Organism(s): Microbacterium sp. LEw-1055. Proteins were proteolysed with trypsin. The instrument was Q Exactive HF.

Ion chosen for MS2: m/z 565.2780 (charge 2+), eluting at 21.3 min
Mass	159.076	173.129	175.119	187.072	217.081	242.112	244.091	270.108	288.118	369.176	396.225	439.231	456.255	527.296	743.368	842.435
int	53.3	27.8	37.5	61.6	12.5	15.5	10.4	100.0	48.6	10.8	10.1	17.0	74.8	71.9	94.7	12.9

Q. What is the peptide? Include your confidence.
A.
* DATVSEAPPSR (99%)

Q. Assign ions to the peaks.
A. 159.08 (a2), 175.12 (y1), 187.07 (b2), 217.08 (int(SE)), 270.11 (b3-H2O), 288.12 (b3), 369.18 (b4-H2O), 439.23 (y4-NH3), 456.26 (y4), 527.30 (y5), 743.37 (y7), 842.44 (y8)

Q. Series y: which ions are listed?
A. y1, y4, y5, y7 and y8.